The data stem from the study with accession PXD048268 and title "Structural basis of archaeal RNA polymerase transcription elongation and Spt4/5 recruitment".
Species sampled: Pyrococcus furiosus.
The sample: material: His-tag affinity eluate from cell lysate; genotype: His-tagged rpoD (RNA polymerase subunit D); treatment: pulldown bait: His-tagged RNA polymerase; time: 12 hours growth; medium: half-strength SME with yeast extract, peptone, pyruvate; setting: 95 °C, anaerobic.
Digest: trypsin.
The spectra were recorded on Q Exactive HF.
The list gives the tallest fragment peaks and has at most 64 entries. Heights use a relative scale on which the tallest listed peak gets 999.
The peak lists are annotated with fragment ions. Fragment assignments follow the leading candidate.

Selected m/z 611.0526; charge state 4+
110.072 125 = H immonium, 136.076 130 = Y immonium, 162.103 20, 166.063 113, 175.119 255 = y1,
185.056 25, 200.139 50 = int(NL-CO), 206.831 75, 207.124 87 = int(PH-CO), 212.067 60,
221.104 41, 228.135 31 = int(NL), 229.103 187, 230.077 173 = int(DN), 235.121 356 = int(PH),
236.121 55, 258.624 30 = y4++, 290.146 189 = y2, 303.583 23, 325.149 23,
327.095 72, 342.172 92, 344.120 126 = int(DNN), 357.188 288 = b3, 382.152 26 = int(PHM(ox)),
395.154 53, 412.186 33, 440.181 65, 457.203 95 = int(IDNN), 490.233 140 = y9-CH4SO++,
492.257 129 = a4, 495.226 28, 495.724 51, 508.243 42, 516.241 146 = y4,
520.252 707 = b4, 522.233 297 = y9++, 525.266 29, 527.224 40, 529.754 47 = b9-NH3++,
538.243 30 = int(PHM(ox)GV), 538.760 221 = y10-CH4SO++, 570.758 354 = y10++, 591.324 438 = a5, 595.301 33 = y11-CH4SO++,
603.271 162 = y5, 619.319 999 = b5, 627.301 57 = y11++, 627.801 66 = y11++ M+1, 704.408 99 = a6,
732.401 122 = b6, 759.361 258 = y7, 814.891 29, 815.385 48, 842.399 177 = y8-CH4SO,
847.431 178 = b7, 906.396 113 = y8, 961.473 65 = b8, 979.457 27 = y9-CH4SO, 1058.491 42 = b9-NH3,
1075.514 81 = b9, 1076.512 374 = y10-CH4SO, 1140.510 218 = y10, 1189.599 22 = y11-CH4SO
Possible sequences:
- RAEYVIDNNLLPHM(ox)GVSPEDR	almost certain
Molecular formula: C104H165N31O35S
Calculated monoisotopic mass: 2440.1805 Da
Mass error: +0.3 ppm
Matched intensity: 86%
Bonds covered: 16 of 20
Species: Pyrococcus furiosus